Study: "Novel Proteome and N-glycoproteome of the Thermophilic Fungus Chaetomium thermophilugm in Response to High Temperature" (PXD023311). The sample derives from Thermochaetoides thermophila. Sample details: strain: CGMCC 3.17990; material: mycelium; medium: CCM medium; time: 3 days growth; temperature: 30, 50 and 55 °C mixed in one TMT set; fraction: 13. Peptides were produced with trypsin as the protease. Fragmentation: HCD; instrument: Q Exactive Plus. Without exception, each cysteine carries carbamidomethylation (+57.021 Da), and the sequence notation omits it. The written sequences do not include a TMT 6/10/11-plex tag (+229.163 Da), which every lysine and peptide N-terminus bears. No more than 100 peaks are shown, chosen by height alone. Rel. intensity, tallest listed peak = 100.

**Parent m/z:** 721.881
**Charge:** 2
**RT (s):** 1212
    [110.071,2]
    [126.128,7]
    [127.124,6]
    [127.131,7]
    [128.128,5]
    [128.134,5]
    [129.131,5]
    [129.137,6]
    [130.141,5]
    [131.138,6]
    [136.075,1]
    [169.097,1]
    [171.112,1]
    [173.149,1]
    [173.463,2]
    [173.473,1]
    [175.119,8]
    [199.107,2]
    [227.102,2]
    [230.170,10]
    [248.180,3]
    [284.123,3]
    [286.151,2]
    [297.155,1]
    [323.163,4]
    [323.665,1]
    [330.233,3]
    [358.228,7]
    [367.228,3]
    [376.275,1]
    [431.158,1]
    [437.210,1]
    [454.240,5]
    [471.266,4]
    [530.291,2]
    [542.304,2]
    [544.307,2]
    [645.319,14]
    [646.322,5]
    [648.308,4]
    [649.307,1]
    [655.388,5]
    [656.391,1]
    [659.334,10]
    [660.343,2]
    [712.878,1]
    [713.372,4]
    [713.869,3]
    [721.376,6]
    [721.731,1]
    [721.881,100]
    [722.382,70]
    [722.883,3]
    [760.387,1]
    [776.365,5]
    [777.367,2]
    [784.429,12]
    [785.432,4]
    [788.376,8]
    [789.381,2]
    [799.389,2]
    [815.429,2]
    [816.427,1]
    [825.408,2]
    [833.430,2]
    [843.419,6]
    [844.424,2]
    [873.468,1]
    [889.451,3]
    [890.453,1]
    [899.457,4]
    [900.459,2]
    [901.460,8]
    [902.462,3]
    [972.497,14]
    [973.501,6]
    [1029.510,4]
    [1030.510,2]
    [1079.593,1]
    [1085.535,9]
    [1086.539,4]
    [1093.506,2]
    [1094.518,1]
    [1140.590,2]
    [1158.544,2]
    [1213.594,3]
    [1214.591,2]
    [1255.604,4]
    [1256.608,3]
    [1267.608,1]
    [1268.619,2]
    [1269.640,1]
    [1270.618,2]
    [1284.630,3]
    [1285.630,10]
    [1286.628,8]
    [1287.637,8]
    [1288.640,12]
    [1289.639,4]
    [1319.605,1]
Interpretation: QWDELAPAQR, 99%
Formula: C61[13C]4H100N17[15N]O19
Intensity explained: 70%
Bonds covered: 8 of 9
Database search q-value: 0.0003
Source protein: Guanine nucleotide-exchange factor SEC12 (CTHT_0024240, G0S5B7)
Taxon: Chaetomium thermophilum
Observed mass: 1441.747 Da
Order not fixed by the main ion series: P7-A8
Peak identities:
- 126.128: tag reporter
- 127.124: tag reporter
- 127.131: tag reporter
- 128.128: tag reporter
- 128.134: tag reporter
- 129.131: tag reporter
- 129.137: tag reporter
- 130.141: tag reporter
- 131.138: tag reporter
- 169.097: internal AP
- 175.119: y1
- 230.170: cleaved tag
- 286.151: y2-17
- 297.155: internal PAQ
- 330.233: a1
- 358.228: b1
- 431.158: internal WDE
- 454.240: y4-17
- 471.266: y4
- 542.304: y5
- 544.307: b2
- 655.388: y6
- 656.391: y6 M+1
- 659.334: b3
- 660.343: b3 M+1
- 712.878: precursor-18(2+)
- 713.372: precursor-17(2+)
- 713.869: precursor-17(2+) M+1
- 721.881: precursor(2+)
- 722.382: precursor(2+) M+1
- 722.883: precursor(2+) M+2
- 784.429: y7
- 785.432: y7 M+1
- 788.376: b4
- 789.381: b4 M+1
- 873.468: a5
- 899.457: y8
- 900.459: y8 M+1
- 901.460: b5
- 902.462: b5 M+1
- 972.497: b6
- 973.501: b6 M+1
- 1085.535: y9
- 1086.539: y9 M+1
- 1140.590: b8
Probable co-eluting peptide: HYDPTPEGM(ox)IQSWAER, charge 3, m/z 721.34; its peaks: b2 530.291, b3 645.319, y5 648.308, y6 776.365, b5 843.419, y7 889.451, y9 1093.506, y11 1319.605